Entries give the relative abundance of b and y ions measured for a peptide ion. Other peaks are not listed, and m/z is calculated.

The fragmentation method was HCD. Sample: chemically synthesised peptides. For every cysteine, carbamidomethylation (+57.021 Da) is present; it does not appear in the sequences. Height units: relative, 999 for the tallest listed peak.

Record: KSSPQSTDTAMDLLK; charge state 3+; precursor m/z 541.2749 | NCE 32
[147.113,420] = y1
[187.144,70] = y3(2+)
[216.134,123] = b2
[260.197,272] = y2
[264.642,234] = b5(2+)
[303.166,266] = b3
[308.158,57] = b6(2+)
[373.281,230] = y3
[396.220,70] = y7(2+)
[400.219,108] = b4
[416.196,78] = b8(2+)
[466.720,170] = b9(2+)
[488.308,340] = y4
[528.278,480] = b5
[615.310,243] = b6
[619.348,999] = y5
[690.385,810] = y6
[716.357,197] = b7
[791.433,621] = y7
[831.384,275] = b8
[906.460,596] = y8
[932.432,60] = b9
[1003.469,76] = b10
[1007.508,141] = y9
[1094.540,156] = y10

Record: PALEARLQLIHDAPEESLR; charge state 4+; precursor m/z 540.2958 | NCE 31
[169.097,248] = b2
[175.119,72] = y1
[282.181,48] = b3
[288.203,10] = y2
[365.690,614] = y6(2+)
[375.235,108] = y3
[401.209,28] = y7(2+)
[411.224,42] = b4
[414.915,156] = b11(3+)
[440.256,110] = b8(2+)
[453.258,693] = b12(3+)
[476.937,198] = b13(3+)
[496.798,224] = b9(2+)
[504.278,226] = y4
[527.252,165] = y9(2+)
[552.302,25] = b15(3+)
[553.340,47] = b10(2+)
[583.320,84] = y15(3+)
[621.870,64] = b11(2+)
[626.334,76] = y16(3+)
[633.320,255] = y5
[664.029,292] = y17(3+)
[679.383,267] = b12(2+)
[687.708,386] = y18(3+)
[714.902,95] = b13(2+)
[730.373,999] = y6
[801.410,284] = y7
[879.505,49] = b8
[916.437,212] = y8
[938.997,22] = y16(2+)
[992.589,95] = b9
[1053.496,74] = y9
[1105.673,105] = b10

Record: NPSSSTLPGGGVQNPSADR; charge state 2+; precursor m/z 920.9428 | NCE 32
[175.119,52] = y1
[212.103,127] = b2
[299.135,43] = b3
[545.268,83] = y5
[574.247,28] = b6
[577.781,63] = y12(2+)
[659.311,63] = y6
[687.331,54] = b7
[787.369,38] = y7
[863.921,34] = y18(2+)
[943.459,32] = y9
[1000.481,32] = y10
[1054.516,40] = b12
[1057.502,40] = y11
[1154.555,999] = y12
[1267.639,110] = y13
[1368.687,61] = y14
[1455.719,55] = y15
[1542.751,43] = y16

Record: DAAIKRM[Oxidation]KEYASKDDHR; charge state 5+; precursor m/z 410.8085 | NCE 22
[156.593,120] = y2(2+)
[175.119,260] = y1
[187.071,999] = b2
[214.106,595] = y3(2+)
[258.108,116] = b3
[271.620,153] = y4(2+)
[312.178,794] = y2
[331.158,70] = y8(3+)
[379.183,326] = y6(2+)
[408.213,164] = b10(3+)
[414.702,241] = y7(2+)
[427.205,135] = y3
[465.763,90] = b8(2+)
[496.233,277] = y8(2+)
[503.601,94] = b13(3+)
[530.284,102] = b9(2+)
[541.943,605] = b14(3+)
[560.614,249] = y13(3+)
[560.755,132] = y9(2+)

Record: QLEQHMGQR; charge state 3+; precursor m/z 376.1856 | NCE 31
[175.119,242] = y1
[242.150,8] = b2
[246.123,8] = y4(2+)
[303.178,58] = y2
[314.653,442] = y5(2+)
[360.199,923] = y3
[371.193,15] = b3
[378.682,17] = y6(2+)
[443.203,78] = y7(2+)
[476.719,4] = b8(2+)
[491.239,999] = y4
[499.745,28] = y8(2+)
[628.298,308] = y5
[756.357,47] = y6
[885.400,13] = y7

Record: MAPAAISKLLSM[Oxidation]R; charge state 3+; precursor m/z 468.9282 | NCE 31
[175.119,49] = y1
[203.085,309] = b2
[261.639,13] = y4(2+)
[300.138,13] = b3
[318.181,39] = y5(2+)
[322.154,19] = y2
[371.175,6] = b4
[382.228,37] = y6(2+)
[409.186,220] = y3
[425.744,94] = y7(2+)
[442.212,8] = b5
[482.286,83] = y8(2+)
[517.805,387] = y9(2+)
[522.270,248] = y4
[553.324,397] = y10(2+)
[555.296,5] = b6
[601.850,999] = y11(2+)
[635.354,166] = y5
[637.368,225] = y12(2+)
[763.449,47] = y6
[850.482,154] = y7
[963.566,37] = y8
[1034.603,26] = y9
[1105.640,15] = y10

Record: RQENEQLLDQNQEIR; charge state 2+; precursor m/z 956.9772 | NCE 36
[175.119,757] = y1
[288.203,252] = y2
[414.210,120] = b3
[657.295,207] = b5
[787.406,950] = y6
[898.438,187] = b7
[1011.522,296] = b8
[1015.517,127] = y8
[1126.549,999] = b9
[1128.601,124] = y9

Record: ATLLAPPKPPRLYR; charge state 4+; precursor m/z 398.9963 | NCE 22
[173.092,227] = b2
[175.119,12] = y1
[286.176,16] = b3
[342.878,14] = y8(3+)
[352.714,5] = y5(2+)
[375.229,999] = y9(3+)
[398.908,463] = y10(3+)
[401.240,86] = y6(2+)
[436.603,285] = y11(3+)
[465.288,20] = y7(2+)
[470.297,4] = b5
[474.298,944] = y12(3+)
[507.980,226] = y13(3+)
[513.814,340] = y8(2+)
[562.340,994] = y9(2+)
[597.859,708] = y10(2+)
[654.401,284] = y11(2+)
[801.473,7] = y6